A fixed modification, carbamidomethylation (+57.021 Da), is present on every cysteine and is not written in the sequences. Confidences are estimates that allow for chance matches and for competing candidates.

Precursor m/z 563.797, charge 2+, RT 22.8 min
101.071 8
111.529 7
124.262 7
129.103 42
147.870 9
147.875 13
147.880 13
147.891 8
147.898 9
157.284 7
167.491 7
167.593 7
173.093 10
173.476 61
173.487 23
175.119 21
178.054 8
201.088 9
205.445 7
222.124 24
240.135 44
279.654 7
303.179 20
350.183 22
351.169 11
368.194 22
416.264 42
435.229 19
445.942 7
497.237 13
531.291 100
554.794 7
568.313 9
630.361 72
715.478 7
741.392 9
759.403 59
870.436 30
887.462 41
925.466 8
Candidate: [Gln->pyro-Glu]-QKQEVDIQR, probability 99%
Chemical formula: C47H79N15O17
Calculated mass: 1125.5778 Da
Matched intensity: 66%
Backbone bonds with an ion: 7 of 8
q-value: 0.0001
Source protein: Iron-sulfur cluster-binding protein (DVU_3033, Q726S3)
Residues: 174-182
Protein's organism: Nitratidesulfovibrio vulgaris
Precursor neutral mass: 1125.579 Da
Matched peaks: 101.07 immonium Q, 175.12 y1, 222.12 b2-H2O, 240.14 b2, 303.18 y2, 350.18 b3-H2O, 351.17 b3-NH3, 368.19 b3, 416.26 y3, 435.23 y7-H2O++, 497.24 b4, 531.29 y4, 554.79 precursor-H2O++, 630.36 y5, 741.39 y6-H2O, 759.40 y6, 870.44 y7-NH3, 887.46 y7

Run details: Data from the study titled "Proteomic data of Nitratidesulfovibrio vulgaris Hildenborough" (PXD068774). Sample: Nitratidesulfovibrio vulgaris str. Hildenborough. Experimental condition: strain: Hildenborough DSM 644; material: whole cell pellet; treatment: no sulfamethoxazole; dose: 0 µM; medium: hydrogen, acetate, sulfate; time: day 31, late stationary phase; extract: tryptic digest of crude extract. The proteins were cleaved with trypsin. The measurements used Orbitrap Fusion as the mass spectrometer and HCD for fragmentation.